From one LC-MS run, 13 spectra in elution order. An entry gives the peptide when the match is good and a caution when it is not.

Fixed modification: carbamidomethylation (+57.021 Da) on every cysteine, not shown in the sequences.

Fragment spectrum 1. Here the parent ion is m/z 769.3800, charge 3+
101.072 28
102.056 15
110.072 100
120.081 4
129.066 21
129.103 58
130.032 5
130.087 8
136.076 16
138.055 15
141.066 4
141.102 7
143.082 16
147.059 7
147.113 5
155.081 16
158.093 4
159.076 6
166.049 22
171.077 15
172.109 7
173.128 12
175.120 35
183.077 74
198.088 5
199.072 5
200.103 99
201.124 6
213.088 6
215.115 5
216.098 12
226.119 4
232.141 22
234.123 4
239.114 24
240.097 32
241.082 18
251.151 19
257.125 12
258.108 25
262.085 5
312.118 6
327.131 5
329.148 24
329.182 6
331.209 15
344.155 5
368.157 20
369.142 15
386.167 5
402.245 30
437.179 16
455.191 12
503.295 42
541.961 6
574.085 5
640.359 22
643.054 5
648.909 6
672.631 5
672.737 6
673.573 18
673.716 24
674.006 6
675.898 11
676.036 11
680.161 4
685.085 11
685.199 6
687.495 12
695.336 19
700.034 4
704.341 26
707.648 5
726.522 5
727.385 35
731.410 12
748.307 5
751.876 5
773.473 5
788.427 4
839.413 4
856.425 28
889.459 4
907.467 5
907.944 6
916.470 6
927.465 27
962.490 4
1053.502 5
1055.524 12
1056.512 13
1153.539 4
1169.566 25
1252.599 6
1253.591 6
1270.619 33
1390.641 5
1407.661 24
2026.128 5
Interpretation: AQEQQSLIHTNQAESHTAVGR as its M+1 isotope
ID confidence: 85%
Alternative assignments: something unlisted, 15%
Monoisotopic mass: 2304.1207 Da
Intensity explained: 65%
Cleavages seen: 15 of 20
Fragment ions:
101.072: Imm-Q
102.056: Imm-E
110.072: Imm-H
158.093: y1-NH3
172.109: a2
173.128: internal SL-CO
175.120: y1
183.077: b2-NH3
198.088: internal QS-H2O
200.103: b2
201.124: internal SL
215.115: y2-NH3
216.098: internal QS
232.141: y2
239.114: internal HT
240.097: internal QE-H2O
251.151: internal IH
257.125: internal QQ
258.108: internal QE
312.118: b3-NH3
329.148: b3
329.182: internal QSL
331.209: y3
344.155: internal QQS
368.157: internal QEQ-H2O
386.167: internal QEQ
402.245: y4
455.191: internal ESHT
503.295: y5
640.359: y6
695.336: y13-H2O^2
704.341: y13^2
727.385: y7
751.876: y14-H2O^2
856.425: y8
927.465: y9
1055.524: y10
1169.566: y11
1252.599: y12-H2O
1253.591: y12-NH3
1270.619: y12
1390.641: y13-NH3
1407.661: y13

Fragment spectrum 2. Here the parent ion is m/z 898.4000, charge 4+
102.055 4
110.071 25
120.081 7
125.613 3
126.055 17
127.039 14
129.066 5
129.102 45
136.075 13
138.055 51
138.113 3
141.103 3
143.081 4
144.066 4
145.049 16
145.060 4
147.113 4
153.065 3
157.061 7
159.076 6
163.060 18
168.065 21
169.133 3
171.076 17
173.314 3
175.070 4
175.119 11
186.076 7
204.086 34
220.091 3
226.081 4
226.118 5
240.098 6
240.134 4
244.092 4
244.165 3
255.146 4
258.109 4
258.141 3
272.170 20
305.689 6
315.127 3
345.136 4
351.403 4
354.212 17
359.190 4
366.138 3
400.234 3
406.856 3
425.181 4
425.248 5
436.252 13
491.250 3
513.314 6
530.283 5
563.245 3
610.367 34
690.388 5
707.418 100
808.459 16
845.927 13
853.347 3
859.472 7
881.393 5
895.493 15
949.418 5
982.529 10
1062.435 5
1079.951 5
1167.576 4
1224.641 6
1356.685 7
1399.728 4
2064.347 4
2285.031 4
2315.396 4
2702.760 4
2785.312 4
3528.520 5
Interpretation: KLNSSSSSSSN(deam)SSNEREDFDSTSSSSSTPPLQPR
ID confidence: 35%
Alternative assignments: KLNSSSSSSSNSSN(deam)EREDFDSTSSSSSTPPLQPR, 30%; KLNSSSSSSSNSSNEREDFDSTSSSSSTPPLQPR as its M+1 isotope, 20%
Fragment ions under the best match:
102.055: Imm-E
120.081: Imm-F
175.119: y1
255.146: y2-NH3
272.170: y2
305.689: y5^2
354.212: y6^2
400.234: y3
425.248: b4-H2O
436.252: internal PPLQ
513.314: y4
530.283: b5
610.367: y5
690.388: y6-NH3
707.418: y6
808.459: y7
895.493: y8
949.418: b18^2
982.529: y9

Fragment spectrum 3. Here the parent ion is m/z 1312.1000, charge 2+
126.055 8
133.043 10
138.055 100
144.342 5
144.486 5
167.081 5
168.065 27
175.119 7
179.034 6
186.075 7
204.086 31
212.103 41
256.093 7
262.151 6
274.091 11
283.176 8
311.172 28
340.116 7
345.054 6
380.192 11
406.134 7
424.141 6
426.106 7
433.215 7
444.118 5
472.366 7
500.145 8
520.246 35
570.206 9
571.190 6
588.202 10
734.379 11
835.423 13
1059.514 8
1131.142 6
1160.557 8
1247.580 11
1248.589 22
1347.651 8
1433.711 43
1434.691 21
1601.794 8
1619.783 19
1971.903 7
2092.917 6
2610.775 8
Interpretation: (ac)-M(ox)SGECAPNVSVSVSTSHTTISGGGSR
ID confidence: 90%
Alternative assignments: nothing close
Monoisotopic mass: 2622.1650 Da
Intensity explained: 33%
Cleavages seen: 11 of 25
Fragment ions:
133.043: Imm-C(cam)
175.119: y1
262.151: y2
311.172: internal PNV
433.215: y5
520.246: y6
734.379: y8
835.423: y9
1059.514: y11
1160.557: y12
1247.580: y13
1433.711: y15
1601.794: y17-H2O
1619.783: y17

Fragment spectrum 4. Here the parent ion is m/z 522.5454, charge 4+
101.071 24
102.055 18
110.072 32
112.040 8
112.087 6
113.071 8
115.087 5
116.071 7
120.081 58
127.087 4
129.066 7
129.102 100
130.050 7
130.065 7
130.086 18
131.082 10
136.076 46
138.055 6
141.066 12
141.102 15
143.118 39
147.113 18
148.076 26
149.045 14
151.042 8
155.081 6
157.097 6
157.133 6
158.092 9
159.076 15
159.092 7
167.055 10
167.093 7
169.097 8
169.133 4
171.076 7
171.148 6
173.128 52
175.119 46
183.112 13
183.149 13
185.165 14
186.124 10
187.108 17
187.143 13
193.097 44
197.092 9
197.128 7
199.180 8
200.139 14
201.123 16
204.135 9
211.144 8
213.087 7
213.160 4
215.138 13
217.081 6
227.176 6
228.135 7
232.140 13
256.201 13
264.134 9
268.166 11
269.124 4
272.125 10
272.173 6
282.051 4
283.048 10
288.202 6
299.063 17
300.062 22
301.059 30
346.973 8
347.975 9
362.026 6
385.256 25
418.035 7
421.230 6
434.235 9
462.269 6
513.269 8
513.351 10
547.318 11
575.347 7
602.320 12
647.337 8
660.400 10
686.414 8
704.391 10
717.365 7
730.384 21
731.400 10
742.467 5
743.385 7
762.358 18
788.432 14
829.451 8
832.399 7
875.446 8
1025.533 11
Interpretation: (ac)-SGTQSTITDRFPLKKPIR
ID confidence: 90%
Alternative assignments: nothing close
Monoisotopic mass: 2086.1535 Da
Intensity explained: 16%
Cleavages seen: 5 of 17
Fragment ions:
101.071: Imm-Q
102.055: a1
112.087: Imm-R-NH3
120.081: Imm-F
130.050: b1
158.092: y1-NH3
159.076: a2
175.119: y1
288.202: y2
385.256: y3
513.351: y4

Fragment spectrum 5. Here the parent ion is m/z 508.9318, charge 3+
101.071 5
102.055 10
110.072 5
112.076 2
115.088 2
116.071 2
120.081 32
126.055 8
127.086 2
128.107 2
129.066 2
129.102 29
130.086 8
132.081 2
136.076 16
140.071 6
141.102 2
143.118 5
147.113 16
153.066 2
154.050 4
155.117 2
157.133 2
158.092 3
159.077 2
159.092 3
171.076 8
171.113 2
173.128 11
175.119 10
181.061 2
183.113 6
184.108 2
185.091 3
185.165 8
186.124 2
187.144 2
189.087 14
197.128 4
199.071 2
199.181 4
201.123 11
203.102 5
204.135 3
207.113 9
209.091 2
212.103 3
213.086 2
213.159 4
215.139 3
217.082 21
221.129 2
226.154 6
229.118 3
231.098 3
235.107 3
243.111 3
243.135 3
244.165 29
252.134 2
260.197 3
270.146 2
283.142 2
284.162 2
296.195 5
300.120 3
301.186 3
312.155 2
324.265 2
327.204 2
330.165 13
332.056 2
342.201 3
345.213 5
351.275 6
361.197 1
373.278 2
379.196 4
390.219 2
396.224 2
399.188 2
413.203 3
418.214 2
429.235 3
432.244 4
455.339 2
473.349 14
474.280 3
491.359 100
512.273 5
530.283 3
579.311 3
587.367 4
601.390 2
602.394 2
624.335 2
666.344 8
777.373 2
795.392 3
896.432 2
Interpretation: SELVTVTESFSTPK
ID confidence: 99%
Alternative assignments: nothing close
Monoisotopic mass: 1523.7719 Da
Intensity explained: 37%
Cleavages seen: 12 of 13
Fragment ions:
102.055: Imm-E
120.081: Imm-F
129.102: y1-H2O
130.086: y1-NH3
147.113: y1
189.087: a2
199.071: b2-H2O
217.082: b2
226.154: y2-H2O
244.165: y2
312.155: b3-H2O
327.204: y3-H2O
330.165: b3
342.201: internal ELV
345.213: y3
429.235: b4
432.244: y4
512.273: b5-H2O
530.283: b5
579.311: y5
666.344: y6
777.373: y7-H2O
795.392: y7
896.432: y8

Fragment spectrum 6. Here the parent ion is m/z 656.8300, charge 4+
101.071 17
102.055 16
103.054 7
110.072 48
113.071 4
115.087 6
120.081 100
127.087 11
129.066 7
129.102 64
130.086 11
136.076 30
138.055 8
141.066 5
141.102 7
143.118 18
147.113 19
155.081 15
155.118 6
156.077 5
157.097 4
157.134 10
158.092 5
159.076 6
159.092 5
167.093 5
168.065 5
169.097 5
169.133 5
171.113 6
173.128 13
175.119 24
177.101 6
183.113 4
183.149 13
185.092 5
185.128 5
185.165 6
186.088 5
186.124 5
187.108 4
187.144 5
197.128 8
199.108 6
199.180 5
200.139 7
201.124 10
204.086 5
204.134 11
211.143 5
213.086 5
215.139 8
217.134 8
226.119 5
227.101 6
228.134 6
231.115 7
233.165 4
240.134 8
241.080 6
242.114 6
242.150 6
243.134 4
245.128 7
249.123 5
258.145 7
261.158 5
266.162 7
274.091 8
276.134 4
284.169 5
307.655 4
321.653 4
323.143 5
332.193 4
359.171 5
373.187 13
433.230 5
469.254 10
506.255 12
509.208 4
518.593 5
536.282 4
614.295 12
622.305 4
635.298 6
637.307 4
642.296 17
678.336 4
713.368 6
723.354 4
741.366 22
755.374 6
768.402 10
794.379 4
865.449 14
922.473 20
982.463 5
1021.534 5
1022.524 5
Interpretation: YRGQHVPGSPFQ(deam)FTVGPLGEGGAHK
ID confidence: 70%
Alternative assignments: YRGQ(deam)HVPGSPFQFTVGPLGEGGAHK, 15%; something unlisted, 15%
Fragment ions under the best match:
101.071: Imm-Q
102.055: Imm-E
110.072: Imm-H
120.081: Imm-F
129.102: y1-H2O
130.086: y1-NH3
136.076: Imm-Y
147.113: y1
186.088: internal GGA
240.134: internal TVG-H2O
242.114: internal PGS
258.145: internal TVG
266.162: y2-H2O
284.169: y2
321.653: b5^2
433.230: y9^2
469.254: y5
637.307: y7-H2O
678.336: b12^2
741.366: b6
768.402: y8
865.449: y9
922.473: y10
1021.534: y11

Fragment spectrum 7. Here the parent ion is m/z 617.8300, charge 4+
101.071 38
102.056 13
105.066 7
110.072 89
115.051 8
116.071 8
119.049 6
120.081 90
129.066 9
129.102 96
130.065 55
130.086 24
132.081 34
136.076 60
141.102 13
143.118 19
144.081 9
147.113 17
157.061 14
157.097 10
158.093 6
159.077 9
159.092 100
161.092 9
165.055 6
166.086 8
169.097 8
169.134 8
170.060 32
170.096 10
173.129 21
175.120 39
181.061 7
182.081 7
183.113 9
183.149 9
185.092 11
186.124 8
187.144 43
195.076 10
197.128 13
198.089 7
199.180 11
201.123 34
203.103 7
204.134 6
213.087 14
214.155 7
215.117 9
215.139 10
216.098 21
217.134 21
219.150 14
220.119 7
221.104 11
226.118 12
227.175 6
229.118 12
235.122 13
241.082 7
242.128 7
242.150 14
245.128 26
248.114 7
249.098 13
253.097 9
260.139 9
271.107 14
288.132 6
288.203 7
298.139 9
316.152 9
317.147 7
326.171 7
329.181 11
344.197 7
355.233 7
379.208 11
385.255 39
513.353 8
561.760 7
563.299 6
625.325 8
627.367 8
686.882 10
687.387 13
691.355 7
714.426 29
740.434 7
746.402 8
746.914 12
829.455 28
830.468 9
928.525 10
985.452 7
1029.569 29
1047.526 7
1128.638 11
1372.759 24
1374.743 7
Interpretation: WTTSQ(deam)LLQHPFVTVDSNKPIR
ID confidence: 55%
Alternative assignments: WTTSQLLQ(deam)HPFVTVDSNKPIR, 35%; WTTSQLLQHPFVTVDSNKPIR as its M+1 isotope, 10%
Fragment ions under the best match:
101.071: Imm-Q
110.072: Imm-H
120.081: Imm-F
158.093: y1-NH3
159.092: Imm-W
175.120: y1
260.139: a2
288.132: b2
288.203: y2
298.139: internal TVD-H2O
316.152: internal TVD
344.197: internal PFV
355.233: internal LLQ
379.208: internal LQH
385.255: y3
513.353: y4
686.882: y12^2
687.387: y12^2 iso1
714.426: y6
746.402: y13-H2O^2
829.455: y7
928.525: y8
1029.569: y9
1128.638: y10
1372.759: y12

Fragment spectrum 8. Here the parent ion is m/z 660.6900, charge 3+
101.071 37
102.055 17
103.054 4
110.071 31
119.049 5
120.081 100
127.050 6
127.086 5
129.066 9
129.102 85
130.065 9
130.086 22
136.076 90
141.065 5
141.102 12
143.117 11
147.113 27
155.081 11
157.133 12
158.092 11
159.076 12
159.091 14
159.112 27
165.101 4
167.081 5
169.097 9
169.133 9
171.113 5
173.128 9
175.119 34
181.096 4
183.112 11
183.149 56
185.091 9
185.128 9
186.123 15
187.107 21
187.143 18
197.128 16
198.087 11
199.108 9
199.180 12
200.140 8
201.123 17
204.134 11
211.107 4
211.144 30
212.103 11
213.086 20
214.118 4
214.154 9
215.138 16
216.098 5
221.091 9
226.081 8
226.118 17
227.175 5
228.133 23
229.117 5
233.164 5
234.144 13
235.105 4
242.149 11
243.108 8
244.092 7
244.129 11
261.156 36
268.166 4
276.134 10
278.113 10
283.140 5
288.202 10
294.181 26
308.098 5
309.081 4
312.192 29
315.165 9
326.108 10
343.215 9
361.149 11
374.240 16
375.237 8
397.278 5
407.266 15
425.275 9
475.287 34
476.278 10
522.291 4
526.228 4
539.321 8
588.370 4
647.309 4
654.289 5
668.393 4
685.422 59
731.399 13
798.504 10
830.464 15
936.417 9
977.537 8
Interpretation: YGGTFQNVSVQLPITLNK as its M+1 isotope
ID confidence: 70%
Alternative assignments: YGGTFQNVSVQ(deam)LPITLNK, 10%; YGGTFQN(deam)VSVQLPITLNK, 5%
Fragment ions under the best match:
101.071: Imm-Q
120.081: Imm-F
129.102: y1-H2O
130.086: y1-NH3
136.076: Imm-Y
147.113: y1
198.087: internal GGT-H2O
216.098: internal GGT
221.091: b2
244.129: y2-NH3
261.156: y2
278.113: b3
294.181: internal PIT-H2O
312.192: internal PIT
315.165: internal SVQ
343.215: y6^2
361.149: b4-H2O
374.240: y3
425.275: internal LPIT
475.287: y4
526.228: b5
539.321: internal PITLN
588.370: y5
654.289: b6
668.393: y6-NH3
685.422: y6
798.504: y7
936.417: b9-H2O

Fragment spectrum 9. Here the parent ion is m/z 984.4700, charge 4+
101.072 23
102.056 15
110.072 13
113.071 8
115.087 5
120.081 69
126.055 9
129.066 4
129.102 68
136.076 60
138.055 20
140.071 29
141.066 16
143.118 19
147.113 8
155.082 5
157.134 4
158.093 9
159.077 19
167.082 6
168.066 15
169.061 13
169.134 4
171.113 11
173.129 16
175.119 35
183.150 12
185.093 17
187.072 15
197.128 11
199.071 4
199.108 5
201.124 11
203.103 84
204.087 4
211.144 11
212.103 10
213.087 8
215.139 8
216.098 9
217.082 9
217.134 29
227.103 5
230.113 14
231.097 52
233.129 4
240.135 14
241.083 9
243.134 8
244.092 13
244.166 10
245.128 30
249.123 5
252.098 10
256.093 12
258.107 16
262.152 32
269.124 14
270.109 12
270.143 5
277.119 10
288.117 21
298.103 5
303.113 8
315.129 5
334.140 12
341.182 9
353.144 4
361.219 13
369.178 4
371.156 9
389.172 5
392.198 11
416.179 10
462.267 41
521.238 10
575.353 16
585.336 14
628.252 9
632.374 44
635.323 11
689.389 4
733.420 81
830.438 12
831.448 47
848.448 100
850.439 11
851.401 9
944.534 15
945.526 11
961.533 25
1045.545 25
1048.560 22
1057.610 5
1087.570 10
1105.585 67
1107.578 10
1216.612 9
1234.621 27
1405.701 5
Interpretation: TEGTQEADQYADEKTKDVPFFEGLEGSIDTGITVSR as its M+1 isotope
ID confidence: 90%
Alternative assignments: nothing close
Monoisotopic mass: 3932.8440 Da
Intensity explained: 72%
Cleavages seen: 15 of 35
Fragment ions:
101.072: Imm-Q
102.056: Imm-E
120.081: Imm-F
136.076: Imm-Y
141.066: internal GT-H2O
143.118: internal GL-CO
158.093: y1-NH3
159.077: internal GT
169.061: internal EG-H2O
169.134: internal VP-CO
171.113: internal GL
173.129: internal SI-CO
175.119: y1
187.072: internal EG
197.128: internal VP
199.071: internal DT-H2O
201.124: internal SI
203.103: a2
212.103: internal TQ-H2O
213.087: b2-H2O
215.139: internal IT
216.098: internal DQ-CO
217.082: internal DT
230.113: internal TQ
231.097: b2
243.134: internal LE
244.092: internal DQ
245.128: y2-NH3
249.123: internal FE-CO
258.107: internal QE
262.152: y2
270.109: b3-H2O
277.119: internal FE
288.117: b3
315.129: internal ADQ
334.140: internal FEG
361.219: y3
371.156: b4-H2O
389.172: b4
392.198: internal PFF
416.179: internal EGTQ
462.267: y4
521.238: internal PFFE
575.353: y5
628.252: b6-H2O
632.374: y6
733.420: y7
830.438: y8-H2O
831.448: y8-H2O iso1
848.448: y8
961.533: y9
1048.560: y10
1087.570: y11-H2O
1105.585: y11
1216.612: y12-H2O
1234.621: y12

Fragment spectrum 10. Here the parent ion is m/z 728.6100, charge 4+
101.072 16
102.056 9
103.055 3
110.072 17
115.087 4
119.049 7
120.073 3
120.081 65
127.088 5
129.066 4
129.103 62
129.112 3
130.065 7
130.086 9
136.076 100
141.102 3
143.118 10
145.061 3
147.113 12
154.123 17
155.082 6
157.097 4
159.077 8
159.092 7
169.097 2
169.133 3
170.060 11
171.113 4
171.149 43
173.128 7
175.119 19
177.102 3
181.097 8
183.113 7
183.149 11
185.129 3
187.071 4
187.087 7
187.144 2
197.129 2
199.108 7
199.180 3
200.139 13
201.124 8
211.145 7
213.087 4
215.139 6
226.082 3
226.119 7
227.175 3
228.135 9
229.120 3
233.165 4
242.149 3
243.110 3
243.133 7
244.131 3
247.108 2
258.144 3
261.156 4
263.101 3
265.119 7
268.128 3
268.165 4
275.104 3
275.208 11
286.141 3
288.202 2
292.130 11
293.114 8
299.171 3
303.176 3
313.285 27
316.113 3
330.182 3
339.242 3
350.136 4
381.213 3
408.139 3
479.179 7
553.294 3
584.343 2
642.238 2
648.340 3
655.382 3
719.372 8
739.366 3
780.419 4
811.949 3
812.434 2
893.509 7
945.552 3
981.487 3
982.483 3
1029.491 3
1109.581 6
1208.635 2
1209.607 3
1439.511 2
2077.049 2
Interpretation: YEDAYQYQNIFGPLVKLEADYDKK as its M+1 isotope
ID confidence: 80%
Alternative assignments: something unlisted, 20%
Fragment ions:
101.072: Imm-Q
102.056: Imm-E
120.081: Imm-F
129.103: y1-H2O
130.086: y1-NH3
136.076: Imm-Y
147.113: y1
265.119: a2
268.165: internal GPL
275.104: b2-H2O
275.208: y2
293.114: b2
316.113: internal EDA
350.136: internal DAY
408.139: b3
479.179: b4
553.294: y4
642.238: b5
739.366: y6
811.949: y14^2
981.487: y8
982.483: y8 iso1
1109.581: y9
1208.635: y10

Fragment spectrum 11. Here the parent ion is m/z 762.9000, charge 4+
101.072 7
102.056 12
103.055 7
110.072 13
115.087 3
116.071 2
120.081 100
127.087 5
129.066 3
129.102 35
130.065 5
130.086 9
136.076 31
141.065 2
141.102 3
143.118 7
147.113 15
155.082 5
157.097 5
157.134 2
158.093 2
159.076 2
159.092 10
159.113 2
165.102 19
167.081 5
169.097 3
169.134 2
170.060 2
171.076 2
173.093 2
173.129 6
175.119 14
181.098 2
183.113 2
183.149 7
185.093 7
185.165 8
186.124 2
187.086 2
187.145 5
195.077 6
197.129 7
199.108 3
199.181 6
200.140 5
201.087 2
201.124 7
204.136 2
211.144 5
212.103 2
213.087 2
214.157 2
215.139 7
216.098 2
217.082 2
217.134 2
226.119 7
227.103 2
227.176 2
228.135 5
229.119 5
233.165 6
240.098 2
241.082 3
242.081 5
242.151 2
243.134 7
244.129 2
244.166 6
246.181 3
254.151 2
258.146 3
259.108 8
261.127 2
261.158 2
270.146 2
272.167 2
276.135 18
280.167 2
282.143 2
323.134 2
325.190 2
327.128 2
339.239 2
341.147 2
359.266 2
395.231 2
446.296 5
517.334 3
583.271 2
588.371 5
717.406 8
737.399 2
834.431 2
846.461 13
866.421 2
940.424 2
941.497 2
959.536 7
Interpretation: FQPSPLKVDKETNTEDLFLEEAASLVK
ID confidence: 90%
Alternative assignments: nothing close
Monoisotopic mass: 3047.5703 Da
Intensity explained: 43%
Cleavages seen: 10 of 26
Fragment ions:
101.072: Imm-Q
102.056: Imm-E
120.081: Imm-F
129.102: y1-H2O
130.086: y1-NH3
147.113: y1
215.139: y4-NH3^2
246.181: y2
259.108: b2-NH3
276.135: b2
282.143: internal PSP
339.239: internal PLK
359.266: y3
395.231: internal PSPL
446.296: y4
517.334: y5
588.371: y6
717.406: y7
846.461: y8
959.536: y9

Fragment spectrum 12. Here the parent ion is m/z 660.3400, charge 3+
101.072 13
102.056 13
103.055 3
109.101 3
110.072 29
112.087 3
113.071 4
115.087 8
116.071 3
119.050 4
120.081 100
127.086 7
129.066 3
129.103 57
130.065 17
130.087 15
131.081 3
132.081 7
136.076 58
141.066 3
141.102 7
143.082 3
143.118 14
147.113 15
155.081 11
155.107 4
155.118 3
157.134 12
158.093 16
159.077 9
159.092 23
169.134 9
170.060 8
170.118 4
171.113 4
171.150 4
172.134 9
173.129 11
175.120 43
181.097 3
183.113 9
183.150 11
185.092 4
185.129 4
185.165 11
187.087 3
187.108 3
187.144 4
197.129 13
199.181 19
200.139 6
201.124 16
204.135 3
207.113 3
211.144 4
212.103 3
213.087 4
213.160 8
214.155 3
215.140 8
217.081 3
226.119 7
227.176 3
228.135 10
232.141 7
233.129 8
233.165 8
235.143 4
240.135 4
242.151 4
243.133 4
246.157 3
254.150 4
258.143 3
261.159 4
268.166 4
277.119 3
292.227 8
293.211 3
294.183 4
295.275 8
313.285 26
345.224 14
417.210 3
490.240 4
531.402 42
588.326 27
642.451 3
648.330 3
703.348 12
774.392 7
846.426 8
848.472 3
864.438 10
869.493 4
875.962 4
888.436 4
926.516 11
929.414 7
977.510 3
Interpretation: EALGHWLGLLN(deam)ADGWIGR
ID confidence: 70%
Alternative assignments: EALGHWLGLLNADGWIGR as its M+1 isotope, 20%
Fragment ions under the best match:
102.056: a1
110.072: Imm-H
112.087: Imm-R-NH3
158.093: y1-NH3
159.092: Imm-W
175.120: y1
232.141: y2
242.151: internal ALG
345.224: y3
490.240: b5-H2O
588.326: y5
703.348: y6
774.392: y7
846.426: b8-H2O
864.438: b8
977.510: b9

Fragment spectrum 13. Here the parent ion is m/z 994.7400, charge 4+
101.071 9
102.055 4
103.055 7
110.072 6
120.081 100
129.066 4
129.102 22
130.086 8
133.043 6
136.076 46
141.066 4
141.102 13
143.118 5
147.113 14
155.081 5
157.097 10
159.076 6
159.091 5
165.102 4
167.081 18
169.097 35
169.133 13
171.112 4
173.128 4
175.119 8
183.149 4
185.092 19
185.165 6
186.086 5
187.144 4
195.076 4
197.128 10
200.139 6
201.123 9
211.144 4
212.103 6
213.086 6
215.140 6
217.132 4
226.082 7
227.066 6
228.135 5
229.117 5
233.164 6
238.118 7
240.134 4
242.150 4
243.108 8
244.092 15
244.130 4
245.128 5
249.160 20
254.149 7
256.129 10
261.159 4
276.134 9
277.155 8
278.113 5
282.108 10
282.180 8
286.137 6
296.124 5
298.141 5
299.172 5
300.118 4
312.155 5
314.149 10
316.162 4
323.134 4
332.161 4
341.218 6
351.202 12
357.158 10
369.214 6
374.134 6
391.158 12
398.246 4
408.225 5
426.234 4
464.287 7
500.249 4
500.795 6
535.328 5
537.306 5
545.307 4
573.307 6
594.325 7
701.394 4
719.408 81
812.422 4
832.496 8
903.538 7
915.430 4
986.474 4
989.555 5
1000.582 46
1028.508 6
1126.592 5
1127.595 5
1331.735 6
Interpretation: YLNQDYEALRNECLEAGTLFQDPSFPAIPSALGFK as its M+1 isotope
ID confidence: 85%
Alternative assignments: something unlisted, 15%
Monoisotopic mass: 3973.9197 Da
Intensity explained: 53%
Cleavages seen: 10 of 34
Fragment ions:
101.071: Imm-Q
102.055: Imm-E
120.081: Imm-F
129.102: y1-H2O
130.086: y1-NH3
133.043: Imm-C(cam)
136.076: Imm-Y
147.113: y1
238.118: internal PSA-H2O
242.150: internal ALG
249.160: a2
256.129: internal PSA
277.155: b2
282.108: internal DPS-H2O
282.180: internal PAI
300.118: internal DPS
314.149: internal PSF-H2O
332.161: internal PSF
351.202: y3
369.214: internal AIPS
426.234: internal PSALG
464.287: y4
500.249: internal PSFPA
500.795: y10^2
535.328: y5
537.306: internal PAIPSA
573.307: internal PSALGF
701.394: y7-H2O
719.408: y7
832.496: y8
903.538: y9
1000.582: y10
1331.735: y13

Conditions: The sample was prepared from Homo sapiens. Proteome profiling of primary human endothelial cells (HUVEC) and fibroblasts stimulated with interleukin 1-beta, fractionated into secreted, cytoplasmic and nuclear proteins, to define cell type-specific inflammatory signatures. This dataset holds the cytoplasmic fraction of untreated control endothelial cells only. Sample conditions: strain: HUVEC (primary human umbilical vein endothelial cells); material: endothelial cells; extract: cytoplasmic protein fraction; treatment: untreated control; method: Q Exactive, data-dependent acquisition, label-free. enzyme=trypsin. These are HCD spectra.